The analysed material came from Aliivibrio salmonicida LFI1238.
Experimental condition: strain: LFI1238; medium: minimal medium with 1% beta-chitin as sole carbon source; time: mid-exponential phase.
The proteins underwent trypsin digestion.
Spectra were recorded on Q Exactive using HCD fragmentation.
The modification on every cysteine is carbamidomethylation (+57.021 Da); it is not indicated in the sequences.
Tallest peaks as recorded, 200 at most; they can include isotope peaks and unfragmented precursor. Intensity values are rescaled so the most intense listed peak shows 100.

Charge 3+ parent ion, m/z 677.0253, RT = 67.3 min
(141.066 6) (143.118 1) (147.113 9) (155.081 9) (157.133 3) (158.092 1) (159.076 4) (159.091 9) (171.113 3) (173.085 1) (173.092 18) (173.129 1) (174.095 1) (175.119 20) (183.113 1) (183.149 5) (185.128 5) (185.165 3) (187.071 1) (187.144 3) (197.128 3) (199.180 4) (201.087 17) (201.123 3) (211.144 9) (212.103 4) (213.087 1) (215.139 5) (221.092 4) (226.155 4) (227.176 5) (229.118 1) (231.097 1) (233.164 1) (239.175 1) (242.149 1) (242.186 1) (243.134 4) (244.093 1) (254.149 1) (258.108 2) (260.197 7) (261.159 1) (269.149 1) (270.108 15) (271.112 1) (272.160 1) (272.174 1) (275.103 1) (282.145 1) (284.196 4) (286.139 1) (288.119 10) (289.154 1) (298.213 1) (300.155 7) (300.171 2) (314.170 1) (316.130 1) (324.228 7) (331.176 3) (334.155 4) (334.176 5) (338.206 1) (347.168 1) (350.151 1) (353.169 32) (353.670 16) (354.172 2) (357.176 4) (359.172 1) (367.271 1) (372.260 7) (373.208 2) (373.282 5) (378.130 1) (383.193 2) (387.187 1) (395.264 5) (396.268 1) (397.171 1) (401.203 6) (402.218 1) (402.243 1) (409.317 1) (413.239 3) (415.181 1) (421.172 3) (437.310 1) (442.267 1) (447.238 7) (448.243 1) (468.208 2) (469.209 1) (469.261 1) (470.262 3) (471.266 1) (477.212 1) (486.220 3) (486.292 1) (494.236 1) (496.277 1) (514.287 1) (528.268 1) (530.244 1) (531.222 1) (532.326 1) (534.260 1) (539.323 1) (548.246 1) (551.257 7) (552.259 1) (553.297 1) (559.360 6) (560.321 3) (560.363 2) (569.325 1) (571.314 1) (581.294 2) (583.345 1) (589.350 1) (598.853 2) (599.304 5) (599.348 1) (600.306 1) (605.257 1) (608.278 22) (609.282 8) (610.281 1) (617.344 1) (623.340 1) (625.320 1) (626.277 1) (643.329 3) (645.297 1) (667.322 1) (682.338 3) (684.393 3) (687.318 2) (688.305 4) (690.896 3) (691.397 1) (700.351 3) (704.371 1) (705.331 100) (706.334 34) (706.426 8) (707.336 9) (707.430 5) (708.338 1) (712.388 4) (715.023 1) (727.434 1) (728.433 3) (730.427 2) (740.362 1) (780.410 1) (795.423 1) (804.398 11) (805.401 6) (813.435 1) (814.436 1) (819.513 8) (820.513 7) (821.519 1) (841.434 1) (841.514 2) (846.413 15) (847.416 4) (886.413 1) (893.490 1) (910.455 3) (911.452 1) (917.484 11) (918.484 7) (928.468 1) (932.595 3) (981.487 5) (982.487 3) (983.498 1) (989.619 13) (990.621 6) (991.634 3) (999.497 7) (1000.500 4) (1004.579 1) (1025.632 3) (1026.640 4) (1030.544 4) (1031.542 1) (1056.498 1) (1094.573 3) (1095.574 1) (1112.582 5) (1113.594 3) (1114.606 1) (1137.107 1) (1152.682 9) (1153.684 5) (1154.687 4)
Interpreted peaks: 175.119 = y1 +R, 347.168 = y3 +GD, 494.236 = y4 +F, 551.257 = y5 +G, 608.278 = y6 +G, 705.331 = y7 +P, 353.169 = y7 2+, 804.398 = y8 +V, 917.484 = y9 +L, 159.076 = b2 +GT, 288.119 = b3 +E, 401.203 = b4 +I, 514.287 = b5 +L, 643.329 = b6 +E, 700.351 = b7 +G, 813.435 = b8 +L, 928.468 = b9 +D, 999.497 = b10 +A, 1112.582 = b11 +I, 158.092 = y1-NH3, 477.212 = y4-NH3, 687.318 = y7-H2O, 688.305 = y7-NH3, 141.066 = b2-H2O, 270.108 = b3-H2O, 383.193 = b4-H2O, 496.277 = b5-H2O, 625.320 = b6-H2O, 682.338 = b7-H2O, 795.423 = b8-H2O, 910.455 = b9-H2O, 981.487 = b10-H2O, 1094.573 = b11-H2O, 373.208 = a4, 486.292 = a5, 143.118 = int(GL-CO), 155.081 = int(PG), 157.133 = int(AI-CO), 171.113 = int(GL), 185.128 = int(AI), 187.071 = int(EG), 197.128 = int(VP), 199.180 = int(IL-CO), 201.123 = int(LD-CO), 212.103 = int(PGG), 213.087 = int(TE-H2O), 215.139 = int(EI-CO), 227.176 = int(IL), 229.118 = int(LD), 231.097 = int(TE), 243.134 = int(EI), 254.149 = int(VPG), 282.145 = int(LEG-H2O), 286.139 = int(GLD), 298.213 = int(AIL), 300.155 = int(LEG), 357.176 = int(GLDA), 359.172 = int(PGGF), 413.239 = int(ILEG), 415.181 = int(EGLD), 531.222 = int(PGGFGD), 271.112 = b3-H2O isotope, 353.670 = y7 2+ isotope, 354.172 = y7 2+ 2nd isotope, 552.259 = y5 isotope, 609.282 = y6 isotope, 610.281 = y6 2nd isotope, 706.334 = y7 isotope, 707.336 = y7 2nd isotope, 708.338 = y7 3rd isotope, 805.401 = y8 isotope, 911.452 = b9-H2O isotope, 918.484 = y9 isotope, 982.487 = b10-H2O isotope, 983.498 = b10-H2O 2nd isotope, 1000.500 = b10 isotope, 1095.574 = b11-H2O isotope, 1113.594 = b11 isotope, 1114.606 = b11 2nd isotope
Sequences that fit:
- GTEILEGLDAILVPGGFGDR - confident, 99%
Modifications: none | Mass error: +0.6 ppm | Matched intensity: 57% | Protein match: CTP synthase (pyrG, B6EKL9) | Residues: 337-356 | Neutral mass: 2028.054 Da | Residues the ladder does not order: G1-T2, G18-D19
Apparently also in the isolation window: AEYGLLFWLLK (2+), giving 147.113 = y1, 201.087 = b2, 260.197 = y2, 373.282 = y3, 421.172 = b4, 534.260 = b5, 559.360 = y4, 706.426 = y5, 819.513 = y6, 932.595 = y7, 989.619 = y8, 1152.682 = y9